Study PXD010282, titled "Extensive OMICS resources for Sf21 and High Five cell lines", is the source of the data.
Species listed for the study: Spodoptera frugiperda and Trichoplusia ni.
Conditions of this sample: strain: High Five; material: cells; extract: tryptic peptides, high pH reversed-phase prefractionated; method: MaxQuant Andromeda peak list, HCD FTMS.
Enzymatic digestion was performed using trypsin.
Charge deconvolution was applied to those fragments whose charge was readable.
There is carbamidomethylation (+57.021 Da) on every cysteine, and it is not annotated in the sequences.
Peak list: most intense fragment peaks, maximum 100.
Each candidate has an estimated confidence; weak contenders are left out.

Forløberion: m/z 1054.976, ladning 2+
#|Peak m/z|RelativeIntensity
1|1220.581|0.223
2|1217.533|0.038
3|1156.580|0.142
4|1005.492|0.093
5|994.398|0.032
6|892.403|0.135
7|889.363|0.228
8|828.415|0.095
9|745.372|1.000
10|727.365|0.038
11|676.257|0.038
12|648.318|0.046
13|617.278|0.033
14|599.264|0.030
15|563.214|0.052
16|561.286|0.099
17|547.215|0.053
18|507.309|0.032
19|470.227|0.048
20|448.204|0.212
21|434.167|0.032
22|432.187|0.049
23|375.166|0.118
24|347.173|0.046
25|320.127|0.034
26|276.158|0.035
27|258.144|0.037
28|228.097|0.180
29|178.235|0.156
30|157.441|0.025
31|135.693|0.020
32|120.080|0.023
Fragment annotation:
- 276.158: y2
- 448.204: y4
- 561.286: y5
- 648.318: y6
- 745.372: y7
- 892.403: y8
- 1005.492: y9
- 1220.581: y11
- 228.097: b2
- 375.166: b3
- 432.187: b4
- 547.215: b5
- 676.257: b6
- 889.363: b8
- 1217.533: b11
- 258.144: y2-H2O
- 727.365: y7-H2O
- 1156.580: y11-CH4SO
- 347.173: a3
- 434.167: int(NFGD)
- 470.227: int(PSLGD)
- 599.264: int(PSLGDE)
- 120.080: imm. F
First choice: [Acetyl]-ANFGDENVSQLM[Oxidation]PSLGDEK, high, 99%
Modifications: acetylation on the N-terminus and oxidation on M12
Monoisotopic mass: 2107.9368 Da
Residues whose order the peaks leave open: A1-N2, N7-V8, S9-Q10, G16-D17, E18-K19